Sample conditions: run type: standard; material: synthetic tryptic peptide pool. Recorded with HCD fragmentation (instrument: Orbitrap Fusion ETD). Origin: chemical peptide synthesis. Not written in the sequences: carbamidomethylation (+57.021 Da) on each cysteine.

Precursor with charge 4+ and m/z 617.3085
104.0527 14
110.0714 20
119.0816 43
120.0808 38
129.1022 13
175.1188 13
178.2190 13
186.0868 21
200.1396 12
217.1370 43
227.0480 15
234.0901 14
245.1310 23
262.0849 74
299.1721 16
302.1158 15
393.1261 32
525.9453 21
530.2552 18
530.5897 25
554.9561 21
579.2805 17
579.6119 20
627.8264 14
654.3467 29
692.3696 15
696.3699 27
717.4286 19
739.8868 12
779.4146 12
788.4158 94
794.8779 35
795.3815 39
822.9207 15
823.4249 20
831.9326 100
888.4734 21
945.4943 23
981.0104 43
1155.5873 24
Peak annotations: y1 +R = 175.12, y6 = 717.43, y12 2+ = 696.37, y13 2+ +S = 739.89, y14 2+ +P = 788.42, y14 3+ = 525.95, y15 2+ +S = 831.93, y15 3+ = 554.96, y16 2+ +I = 888.47, y17 2+ +N = 945.49, y18 2+ +A = 981.01, y18 3+ = 654.35, b2 +TC = 262.08, b3 +M = 393.13, y14-H2O 2+ = 779.41, y15-H2O 2+ = 822.92, y15-NH3 2+ = 823.42, a2 = 234.09, int(AN) = 186.09, int(MI-CO) = 217.14, int(MI) = 245.13, int(IAN) = 299.17, immonium M = 104.05, immonium H = 110.07
Best hit: TCMIANISPSHVATEHTLNTLR
Confidence: 90%
Mass error: -4.3 ppm
Intensity explained: 67%
Bond coverage: 11 of 21
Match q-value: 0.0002
Residues the ladder does not order: T1-C2, H11-H16, T17-L21